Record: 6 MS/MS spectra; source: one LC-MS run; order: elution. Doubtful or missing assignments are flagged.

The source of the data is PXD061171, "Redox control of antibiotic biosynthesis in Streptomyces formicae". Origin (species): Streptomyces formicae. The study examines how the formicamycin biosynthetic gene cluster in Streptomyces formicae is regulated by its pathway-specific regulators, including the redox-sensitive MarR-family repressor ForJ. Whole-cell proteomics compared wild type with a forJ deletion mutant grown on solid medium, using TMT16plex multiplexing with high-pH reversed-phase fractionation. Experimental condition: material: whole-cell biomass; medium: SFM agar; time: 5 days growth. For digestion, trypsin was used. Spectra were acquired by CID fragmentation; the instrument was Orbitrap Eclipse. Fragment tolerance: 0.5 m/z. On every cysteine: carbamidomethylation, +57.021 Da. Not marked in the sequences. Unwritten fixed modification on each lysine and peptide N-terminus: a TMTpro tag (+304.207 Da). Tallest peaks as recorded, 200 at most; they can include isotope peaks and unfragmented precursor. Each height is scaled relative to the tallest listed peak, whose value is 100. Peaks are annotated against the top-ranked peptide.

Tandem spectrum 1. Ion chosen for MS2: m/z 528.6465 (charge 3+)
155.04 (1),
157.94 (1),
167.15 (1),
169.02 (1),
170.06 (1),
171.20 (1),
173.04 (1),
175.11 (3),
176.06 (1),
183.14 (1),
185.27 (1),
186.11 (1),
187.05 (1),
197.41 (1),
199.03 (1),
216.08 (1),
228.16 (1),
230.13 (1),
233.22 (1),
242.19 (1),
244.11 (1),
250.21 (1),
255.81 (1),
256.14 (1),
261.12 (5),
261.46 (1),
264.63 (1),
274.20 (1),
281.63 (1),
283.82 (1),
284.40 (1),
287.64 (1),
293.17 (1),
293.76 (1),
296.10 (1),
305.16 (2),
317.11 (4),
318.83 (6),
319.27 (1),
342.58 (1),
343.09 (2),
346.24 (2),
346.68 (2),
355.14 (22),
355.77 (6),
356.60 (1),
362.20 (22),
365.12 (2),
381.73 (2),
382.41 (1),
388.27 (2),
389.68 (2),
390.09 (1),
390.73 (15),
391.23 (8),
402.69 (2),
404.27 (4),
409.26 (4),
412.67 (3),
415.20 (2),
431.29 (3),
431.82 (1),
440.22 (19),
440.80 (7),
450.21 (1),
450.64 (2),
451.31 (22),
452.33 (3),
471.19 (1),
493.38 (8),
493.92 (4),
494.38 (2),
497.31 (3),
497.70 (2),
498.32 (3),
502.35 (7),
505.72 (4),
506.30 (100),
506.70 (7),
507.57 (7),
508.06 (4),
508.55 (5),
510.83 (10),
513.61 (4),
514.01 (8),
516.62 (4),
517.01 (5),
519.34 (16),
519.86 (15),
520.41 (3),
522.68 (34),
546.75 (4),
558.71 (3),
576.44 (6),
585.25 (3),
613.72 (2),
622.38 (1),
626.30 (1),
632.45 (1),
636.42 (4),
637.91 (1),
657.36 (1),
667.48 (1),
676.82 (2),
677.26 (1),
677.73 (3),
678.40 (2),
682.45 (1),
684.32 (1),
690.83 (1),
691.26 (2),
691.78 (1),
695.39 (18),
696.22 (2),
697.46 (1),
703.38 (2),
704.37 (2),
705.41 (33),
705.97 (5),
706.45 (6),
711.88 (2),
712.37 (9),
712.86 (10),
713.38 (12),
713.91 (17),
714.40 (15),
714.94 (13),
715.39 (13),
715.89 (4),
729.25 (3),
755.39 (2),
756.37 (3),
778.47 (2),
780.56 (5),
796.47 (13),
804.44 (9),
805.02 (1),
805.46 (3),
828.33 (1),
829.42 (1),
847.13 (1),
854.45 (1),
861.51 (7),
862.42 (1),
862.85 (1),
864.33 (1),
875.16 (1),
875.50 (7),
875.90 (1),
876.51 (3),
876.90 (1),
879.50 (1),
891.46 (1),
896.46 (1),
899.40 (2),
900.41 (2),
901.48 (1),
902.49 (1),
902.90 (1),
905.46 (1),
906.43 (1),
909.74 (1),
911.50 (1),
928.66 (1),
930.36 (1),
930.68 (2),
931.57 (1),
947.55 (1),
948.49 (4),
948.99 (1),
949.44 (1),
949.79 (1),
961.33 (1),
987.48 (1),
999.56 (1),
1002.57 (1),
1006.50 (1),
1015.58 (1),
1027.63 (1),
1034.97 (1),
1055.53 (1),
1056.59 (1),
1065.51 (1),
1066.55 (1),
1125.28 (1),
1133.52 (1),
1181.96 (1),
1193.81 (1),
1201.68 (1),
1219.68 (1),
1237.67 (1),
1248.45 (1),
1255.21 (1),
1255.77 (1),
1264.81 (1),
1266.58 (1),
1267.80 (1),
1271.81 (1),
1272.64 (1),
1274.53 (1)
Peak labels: -
Putative peptide: unidentified

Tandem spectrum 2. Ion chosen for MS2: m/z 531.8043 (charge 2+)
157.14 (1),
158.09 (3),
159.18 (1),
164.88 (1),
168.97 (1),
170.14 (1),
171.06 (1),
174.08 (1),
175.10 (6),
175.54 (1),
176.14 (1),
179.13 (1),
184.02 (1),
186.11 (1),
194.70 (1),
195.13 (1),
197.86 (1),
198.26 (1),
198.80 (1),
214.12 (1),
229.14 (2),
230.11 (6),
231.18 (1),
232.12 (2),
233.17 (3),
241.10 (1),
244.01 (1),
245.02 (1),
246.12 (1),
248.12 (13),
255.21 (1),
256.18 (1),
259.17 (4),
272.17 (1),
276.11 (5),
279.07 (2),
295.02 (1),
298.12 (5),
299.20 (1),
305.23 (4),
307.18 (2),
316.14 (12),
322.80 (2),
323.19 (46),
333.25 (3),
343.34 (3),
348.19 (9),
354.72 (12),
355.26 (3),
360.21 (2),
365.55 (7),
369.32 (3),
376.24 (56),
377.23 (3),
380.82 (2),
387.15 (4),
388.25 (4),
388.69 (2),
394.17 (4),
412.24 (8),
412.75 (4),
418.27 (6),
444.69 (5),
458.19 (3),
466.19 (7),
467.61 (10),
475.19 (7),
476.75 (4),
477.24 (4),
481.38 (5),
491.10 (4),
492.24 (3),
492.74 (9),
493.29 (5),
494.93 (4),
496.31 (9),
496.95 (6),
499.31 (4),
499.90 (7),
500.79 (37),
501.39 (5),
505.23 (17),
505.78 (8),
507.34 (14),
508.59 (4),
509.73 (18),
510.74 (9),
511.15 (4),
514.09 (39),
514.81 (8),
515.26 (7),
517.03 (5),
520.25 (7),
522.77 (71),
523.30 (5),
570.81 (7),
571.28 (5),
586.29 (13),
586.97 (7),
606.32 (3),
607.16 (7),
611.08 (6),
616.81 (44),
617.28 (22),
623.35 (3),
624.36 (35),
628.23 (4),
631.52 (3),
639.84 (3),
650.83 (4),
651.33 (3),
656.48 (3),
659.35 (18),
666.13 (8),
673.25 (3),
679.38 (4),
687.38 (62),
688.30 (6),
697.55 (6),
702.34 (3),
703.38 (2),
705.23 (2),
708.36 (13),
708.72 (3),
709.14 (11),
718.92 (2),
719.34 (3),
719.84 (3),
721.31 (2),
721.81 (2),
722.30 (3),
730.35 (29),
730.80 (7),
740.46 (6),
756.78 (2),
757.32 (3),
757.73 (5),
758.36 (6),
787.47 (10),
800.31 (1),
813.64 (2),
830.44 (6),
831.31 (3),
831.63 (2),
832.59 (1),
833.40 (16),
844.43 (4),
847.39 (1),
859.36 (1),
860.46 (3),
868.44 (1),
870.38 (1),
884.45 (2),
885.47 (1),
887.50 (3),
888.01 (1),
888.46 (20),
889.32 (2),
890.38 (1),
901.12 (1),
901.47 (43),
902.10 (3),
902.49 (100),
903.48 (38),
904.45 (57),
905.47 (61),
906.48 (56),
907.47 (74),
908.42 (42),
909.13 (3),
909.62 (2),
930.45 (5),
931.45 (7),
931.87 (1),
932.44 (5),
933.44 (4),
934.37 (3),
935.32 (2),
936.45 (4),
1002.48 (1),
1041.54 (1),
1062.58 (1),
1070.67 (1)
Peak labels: 158.09 y1-NH3; 175.10 y1; 276.11 y2; 316.14 y3-NH3; 333.25 y3; 348.19 a1; 376.24 b1; 377.23 b1 isotope; 387.15 y4-NH3; 522.77 precursor-H2O++; 659.35 b3; 687.38 y6; 688.30 y6 isotope; 730.35 b4; 787.47 b5; 888.46 b6; 889.32 b6 isotope
Putative peptide: APWAGTR
Assignment confidence: tentative
Other possibilities: nothing close

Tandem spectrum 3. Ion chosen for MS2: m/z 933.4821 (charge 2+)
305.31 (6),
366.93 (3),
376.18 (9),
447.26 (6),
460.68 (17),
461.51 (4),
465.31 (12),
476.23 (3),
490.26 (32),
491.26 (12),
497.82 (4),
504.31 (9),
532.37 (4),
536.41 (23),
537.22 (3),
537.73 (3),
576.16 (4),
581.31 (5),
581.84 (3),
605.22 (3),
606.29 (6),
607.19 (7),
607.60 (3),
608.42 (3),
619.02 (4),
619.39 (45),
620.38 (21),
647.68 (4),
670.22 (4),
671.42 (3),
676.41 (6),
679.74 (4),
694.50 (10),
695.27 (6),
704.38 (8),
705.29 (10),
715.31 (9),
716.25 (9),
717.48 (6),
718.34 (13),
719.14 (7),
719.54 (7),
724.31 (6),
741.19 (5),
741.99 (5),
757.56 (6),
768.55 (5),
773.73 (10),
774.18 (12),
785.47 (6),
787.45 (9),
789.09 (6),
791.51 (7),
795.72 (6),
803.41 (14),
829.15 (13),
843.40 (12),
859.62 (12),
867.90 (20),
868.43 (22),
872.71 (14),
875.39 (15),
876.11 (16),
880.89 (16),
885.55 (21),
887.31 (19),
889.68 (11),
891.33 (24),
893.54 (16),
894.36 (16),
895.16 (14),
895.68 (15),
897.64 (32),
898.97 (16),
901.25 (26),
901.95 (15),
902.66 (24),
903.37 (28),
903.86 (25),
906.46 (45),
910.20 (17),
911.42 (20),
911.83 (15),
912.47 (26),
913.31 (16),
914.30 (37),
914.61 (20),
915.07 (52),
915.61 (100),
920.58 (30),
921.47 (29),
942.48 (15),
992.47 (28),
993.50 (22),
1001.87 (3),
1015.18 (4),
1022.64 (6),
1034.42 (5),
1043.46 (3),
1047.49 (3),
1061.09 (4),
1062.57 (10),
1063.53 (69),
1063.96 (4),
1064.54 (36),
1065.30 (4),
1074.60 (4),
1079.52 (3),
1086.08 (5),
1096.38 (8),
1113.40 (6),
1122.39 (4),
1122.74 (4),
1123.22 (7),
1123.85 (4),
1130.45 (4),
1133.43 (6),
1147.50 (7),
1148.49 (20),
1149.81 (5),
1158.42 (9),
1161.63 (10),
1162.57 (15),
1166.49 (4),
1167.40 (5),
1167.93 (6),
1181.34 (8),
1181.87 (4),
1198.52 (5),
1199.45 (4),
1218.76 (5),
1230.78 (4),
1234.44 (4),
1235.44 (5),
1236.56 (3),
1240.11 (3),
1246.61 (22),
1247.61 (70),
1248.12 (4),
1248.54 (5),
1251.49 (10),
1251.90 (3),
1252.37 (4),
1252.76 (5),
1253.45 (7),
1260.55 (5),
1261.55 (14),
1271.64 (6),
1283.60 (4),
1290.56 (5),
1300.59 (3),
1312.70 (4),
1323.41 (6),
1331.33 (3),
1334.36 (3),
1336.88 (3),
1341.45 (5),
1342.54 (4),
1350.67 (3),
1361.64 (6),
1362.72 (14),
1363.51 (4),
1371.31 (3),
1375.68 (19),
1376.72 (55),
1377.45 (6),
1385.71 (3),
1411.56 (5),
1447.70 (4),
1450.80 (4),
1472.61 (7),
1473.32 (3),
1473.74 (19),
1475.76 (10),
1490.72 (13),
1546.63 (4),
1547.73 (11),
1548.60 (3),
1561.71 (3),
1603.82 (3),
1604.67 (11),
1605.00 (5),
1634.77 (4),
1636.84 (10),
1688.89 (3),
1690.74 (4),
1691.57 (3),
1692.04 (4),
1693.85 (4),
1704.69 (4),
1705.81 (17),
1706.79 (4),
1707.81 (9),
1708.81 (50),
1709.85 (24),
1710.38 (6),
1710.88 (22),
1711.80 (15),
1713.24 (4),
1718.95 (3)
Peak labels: -
Putative peptide: no peptide assigned

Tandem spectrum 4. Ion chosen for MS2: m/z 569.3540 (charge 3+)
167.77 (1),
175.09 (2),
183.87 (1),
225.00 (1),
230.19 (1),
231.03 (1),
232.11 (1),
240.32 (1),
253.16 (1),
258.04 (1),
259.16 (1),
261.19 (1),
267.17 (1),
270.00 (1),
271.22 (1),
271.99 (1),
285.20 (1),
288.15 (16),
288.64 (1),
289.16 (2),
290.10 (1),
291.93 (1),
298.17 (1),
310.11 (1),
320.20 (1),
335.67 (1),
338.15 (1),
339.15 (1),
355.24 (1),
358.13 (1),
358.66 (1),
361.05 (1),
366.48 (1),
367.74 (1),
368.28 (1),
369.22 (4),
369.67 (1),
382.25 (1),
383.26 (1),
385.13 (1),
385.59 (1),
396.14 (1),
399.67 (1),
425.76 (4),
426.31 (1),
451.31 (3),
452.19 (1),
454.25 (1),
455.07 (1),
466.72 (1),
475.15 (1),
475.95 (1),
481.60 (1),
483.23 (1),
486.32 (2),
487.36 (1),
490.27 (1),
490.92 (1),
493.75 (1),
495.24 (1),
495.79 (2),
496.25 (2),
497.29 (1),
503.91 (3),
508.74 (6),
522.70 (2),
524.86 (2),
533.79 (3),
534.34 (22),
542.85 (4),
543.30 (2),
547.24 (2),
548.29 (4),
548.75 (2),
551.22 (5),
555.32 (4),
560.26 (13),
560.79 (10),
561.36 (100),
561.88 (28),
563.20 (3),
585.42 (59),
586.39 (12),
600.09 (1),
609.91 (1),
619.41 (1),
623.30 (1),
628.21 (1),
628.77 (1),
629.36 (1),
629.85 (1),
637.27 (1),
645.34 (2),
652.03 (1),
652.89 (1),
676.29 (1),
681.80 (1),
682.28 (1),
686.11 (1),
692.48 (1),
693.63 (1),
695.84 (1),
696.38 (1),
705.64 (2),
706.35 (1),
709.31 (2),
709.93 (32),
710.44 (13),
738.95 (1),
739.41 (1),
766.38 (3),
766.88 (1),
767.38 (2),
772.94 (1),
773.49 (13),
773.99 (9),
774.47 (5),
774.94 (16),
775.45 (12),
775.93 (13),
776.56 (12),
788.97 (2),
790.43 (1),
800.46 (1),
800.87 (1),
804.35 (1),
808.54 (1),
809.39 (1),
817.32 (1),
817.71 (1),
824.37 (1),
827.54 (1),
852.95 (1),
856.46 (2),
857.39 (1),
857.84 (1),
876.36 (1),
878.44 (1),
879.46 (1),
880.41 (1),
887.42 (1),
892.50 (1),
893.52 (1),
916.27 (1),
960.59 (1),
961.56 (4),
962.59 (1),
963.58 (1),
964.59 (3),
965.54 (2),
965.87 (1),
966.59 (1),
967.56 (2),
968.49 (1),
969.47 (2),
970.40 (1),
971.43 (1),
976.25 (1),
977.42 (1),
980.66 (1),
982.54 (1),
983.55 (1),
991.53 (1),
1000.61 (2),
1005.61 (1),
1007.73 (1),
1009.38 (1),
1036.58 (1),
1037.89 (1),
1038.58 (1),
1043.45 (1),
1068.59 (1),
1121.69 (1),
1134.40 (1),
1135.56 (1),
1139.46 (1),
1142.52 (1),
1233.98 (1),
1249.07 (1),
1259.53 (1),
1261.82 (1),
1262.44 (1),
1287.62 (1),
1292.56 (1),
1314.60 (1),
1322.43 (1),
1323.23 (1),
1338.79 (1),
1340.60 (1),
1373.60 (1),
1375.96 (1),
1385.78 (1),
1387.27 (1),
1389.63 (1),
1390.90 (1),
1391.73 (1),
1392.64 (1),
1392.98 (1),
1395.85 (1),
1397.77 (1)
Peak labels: 288.15 y2; 369.22 b1++; 425.76 b2++; 503.91 b4++; 561.36 b5++; 585.42 y5; 586.39 y5 isotope; 645.34 b7++; 709.93 b8++; 766.38 b9++; 856.46 y8; 857.39 y8 isotope
Putative peptide: KLGVDPAELR
Assignment confidence: fairly confident
Other possibilities: nothing close
Monoisotopic mass: 1705.0384 Da
Explained intensity: 43%
Cleavages seen: 7 of 9
Source protein: Xanthine dehydrogenase, molybdenum binding subunit (KY5_3098c, A0A291Q9C1)
Organism: Streptomyces formicae

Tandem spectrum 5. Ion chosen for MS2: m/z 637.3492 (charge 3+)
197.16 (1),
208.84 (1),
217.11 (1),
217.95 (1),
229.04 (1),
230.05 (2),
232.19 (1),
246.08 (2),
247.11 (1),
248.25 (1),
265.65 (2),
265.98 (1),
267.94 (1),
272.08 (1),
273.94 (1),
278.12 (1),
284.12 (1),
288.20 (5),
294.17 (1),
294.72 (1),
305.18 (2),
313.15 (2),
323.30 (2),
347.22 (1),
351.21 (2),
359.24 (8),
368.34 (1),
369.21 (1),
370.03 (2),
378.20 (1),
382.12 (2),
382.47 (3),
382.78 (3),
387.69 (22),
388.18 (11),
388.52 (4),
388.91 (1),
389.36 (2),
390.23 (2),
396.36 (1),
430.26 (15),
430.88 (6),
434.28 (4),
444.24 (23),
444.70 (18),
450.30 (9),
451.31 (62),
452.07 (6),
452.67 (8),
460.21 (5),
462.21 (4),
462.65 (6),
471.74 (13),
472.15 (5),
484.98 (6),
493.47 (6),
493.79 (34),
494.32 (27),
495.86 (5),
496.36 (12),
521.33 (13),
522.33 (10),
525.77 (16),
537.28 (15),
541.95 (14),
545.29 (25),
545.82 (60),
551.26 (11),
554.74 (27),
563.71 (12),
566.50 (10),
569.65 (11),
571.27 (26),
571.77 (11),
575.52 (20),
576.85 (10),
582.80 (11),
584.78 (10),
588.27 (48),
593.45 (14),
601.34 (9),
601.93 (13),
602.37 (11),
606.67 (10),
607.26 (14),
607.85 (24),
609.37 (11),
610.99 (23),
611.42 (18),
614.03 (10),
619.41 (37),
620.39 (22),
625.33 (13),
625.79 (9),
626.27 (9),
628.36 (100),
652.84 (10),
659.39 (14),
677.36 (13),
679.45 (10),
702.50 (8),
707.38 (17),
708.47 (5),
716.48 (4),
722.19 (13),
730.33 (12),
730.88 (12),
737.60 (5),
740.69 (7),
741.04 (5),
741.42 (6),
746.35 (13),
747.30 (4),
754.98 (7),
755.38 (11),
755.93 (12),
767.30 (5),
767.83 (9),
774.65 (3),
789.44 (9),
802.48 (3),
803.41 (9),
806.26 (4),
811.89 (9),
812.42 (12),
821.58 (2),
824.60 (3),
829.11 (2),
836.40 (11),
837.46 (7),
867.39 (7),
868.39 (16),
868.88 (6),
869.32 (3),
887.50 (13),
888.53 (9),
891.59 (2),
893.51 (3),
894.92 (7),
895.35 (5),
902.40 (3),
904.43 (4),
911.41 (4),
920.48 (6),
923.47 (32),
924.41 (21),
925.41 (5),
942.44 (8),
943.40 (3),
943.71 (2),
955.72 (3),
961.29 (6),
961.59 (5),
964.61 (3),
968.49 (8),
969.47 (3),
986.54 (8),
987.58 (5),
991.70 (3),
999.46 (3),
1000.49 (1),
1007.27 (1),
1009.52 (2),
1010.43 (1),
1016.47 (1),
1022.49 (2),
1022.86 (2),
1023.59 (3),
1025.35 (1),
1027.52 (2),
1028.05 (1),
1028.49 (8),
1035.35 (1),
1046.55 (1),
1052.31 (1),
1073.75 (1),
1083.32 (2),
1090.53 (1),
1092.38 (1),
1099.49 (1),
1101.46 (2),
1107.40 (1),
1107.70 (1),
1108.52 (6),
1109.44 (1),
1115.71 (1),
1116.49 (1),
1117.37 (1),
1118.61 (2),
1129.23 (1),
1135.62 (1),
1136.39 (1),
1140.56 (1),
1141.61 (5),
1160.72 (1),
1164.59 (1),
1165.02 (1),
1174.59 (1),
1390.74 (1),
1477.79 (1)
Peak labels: -
Putative peptide: unidentified

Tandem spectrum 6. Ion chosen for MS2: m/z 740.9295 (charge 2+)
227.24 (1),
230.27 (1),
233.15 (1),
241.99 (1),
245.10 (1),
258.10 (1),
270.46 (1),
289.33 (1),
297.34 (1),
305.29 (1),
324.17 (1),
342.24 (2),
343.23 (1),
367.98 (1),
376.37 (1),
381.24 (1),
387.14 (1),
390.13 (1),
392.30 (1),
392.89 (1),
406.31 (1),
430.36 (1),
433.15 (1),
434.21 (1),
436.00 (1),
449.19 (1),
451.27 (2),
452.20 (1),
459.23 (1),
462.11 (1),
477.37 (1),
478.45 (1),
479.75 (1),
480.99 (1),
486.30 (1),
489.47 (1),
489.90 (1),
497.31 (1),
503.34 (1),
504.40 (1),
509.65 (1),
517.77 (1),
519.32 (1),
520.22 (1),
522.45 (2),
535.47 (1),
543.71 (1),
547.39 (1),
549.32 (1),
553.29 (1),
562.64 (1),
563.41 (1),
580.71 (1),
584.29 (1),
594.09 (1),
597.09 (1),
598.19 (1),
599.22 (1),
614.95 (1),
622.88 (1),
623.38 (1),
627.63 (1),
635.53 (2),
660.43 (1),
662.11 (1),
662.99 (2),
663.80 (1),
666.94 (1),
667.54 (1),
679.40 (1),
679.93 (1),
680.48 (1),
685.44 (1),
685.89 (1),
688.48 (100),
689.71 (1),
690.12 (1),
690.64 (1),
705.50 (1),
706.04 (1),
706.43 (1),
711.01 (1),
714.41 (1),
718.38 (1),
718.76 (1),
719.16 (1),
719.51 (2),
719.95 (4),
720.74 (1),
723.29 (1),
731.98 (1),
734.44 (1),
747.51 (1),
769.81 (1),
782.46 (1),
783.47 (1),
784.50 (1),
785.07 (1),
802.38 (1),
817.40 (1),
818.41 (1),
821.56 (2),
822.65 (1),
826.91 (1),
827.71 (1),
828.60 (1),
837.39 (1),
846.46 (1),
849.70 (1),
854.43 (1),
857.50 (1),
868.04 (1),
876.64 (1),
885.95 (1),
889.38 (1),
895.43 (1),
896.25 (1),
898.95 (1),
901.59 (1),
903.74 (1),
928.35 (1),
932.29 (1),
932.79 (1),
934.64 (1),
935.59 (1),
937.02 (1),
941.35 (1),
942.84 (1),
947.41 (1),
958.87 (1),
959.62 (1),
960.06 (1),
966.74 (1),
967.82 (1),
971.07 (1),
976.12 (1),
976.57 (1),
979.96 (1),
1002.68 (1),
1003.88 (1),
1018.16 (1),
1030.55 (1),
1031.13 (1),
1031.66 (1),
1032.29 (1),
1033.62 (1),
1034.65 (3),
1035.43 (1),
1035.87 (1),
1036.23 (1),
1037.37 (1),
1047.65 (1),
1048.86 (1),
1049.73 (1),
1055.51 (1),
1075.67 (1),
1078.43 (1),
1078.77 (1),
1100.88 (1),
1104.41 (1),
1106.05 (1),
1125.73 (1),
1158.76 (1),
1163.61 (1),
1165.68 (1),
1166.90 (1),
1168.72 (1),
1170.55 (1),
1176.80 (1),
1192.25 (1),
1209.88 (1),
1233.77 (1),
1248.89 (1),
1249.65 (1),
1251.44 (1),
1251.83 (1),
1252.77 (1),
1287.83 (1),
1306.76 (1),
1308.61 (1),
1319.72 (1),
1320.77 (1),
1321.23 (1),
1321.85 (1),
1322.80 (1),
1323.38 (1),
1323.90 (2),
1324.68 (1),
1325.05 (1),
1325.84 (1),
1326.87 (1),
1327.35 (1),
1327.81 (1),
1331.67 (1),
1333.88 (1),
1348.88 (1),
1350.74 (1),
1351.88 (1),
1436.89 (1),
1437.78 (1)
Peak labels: -
Putative peptide: unknown